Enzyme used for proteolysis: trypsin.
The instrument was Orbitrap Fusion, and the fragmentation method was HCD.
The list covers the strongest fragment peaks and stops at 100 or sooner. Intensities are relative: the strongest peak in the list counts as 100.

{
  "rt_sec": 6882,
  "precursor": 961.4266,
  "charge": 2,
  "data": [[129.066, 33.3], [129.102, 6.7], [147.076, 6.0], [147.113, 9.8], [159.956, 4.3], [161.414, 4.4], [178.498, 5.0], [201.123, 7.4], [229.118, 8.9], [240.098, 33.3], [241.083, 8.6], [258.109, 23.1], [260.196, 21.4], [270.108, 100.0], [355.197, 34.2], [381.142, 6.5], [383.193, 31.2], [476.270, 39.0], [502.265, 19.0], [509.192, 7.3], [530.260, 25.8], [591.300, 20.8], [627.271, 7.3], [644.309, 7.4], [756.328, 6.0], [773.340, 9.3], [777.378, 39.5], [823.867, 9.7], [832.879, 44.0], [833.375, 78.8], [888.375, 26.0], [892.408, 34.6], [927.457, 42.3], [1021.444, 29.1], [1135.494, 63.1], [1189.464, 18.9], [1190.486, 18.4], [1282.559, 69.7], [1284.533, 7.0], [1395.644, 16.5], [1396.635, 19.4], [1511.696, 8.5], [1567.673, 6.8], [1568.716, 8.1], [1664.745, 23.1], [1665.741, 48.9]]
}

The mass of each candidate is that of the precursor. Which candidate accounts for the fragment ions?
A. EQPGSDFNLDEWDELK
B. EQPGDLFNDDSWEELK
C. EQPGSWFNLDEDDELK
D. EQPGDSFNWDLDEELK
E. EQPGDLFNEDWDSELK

E, peptide EQPGDLFNEDWDSELK. Matched b and y ions by option: 6 for A, 10 for B, 6 for C, 7 for D and 14 for E.

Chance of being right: 99%
Fragment annotation:
mz,ion
129.102,y1-H2O+
147.113,y1+
201.123,int(DL-CO)
229.118,int(DL)
240.098,b2-H2O+
241.083,b2-NH3+
258.109,b2+
260.196,y2+
270.108,int(PGD)
383.193,int(PGDL)
476.270,y4+
509.192,b5-H2O+
530.260,int(PGDLF)
591.300,y5+
644.309,int(PGDLFN)
777.378,y6+
823.867,y14-H2O++
832.879,y14++
833.375,y14++ isotope
892.408,y7+
1021.444,y8+
1135.494,y9+
1282.559,y10+
1395.644,y11+
1567.673,y13+
1664.745,y14+